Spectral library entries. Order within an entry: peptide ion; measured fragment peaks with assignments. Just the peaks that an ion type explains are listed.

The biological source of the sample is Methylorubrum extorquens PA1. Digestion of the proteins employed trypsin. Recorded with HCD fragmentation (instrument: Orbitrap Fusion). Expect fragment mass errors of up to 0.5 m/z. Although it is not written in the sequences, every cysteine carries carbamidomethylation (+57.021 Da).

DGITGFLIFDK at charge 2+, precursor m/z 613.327
120.2 9 immonium F
129.1 11 y1-H2O+
147.2 12 y1+
245.0 7 y2-NH3+
258.1 29 a3+
262.1 20 y2+
286.2 33 b3+
318.2 8 y5++
369.2 18 b4-H2O+
387.2 17 b4+
409.2 54 y3+
410.1 6 y3+ 13C
471.0 13 y8++
522.3 25 y4+
591.2 7 b6+
604.3 10 precursor-H2O++
635.4 18 y5+
686.3 9 b7-H2O+
782.7 13 y6+
839.6 70 y7+
840.7 12 y7+ 13C
940.6 100 y8+
941.6 26 y8+ 13C
Assignment confidence: 99%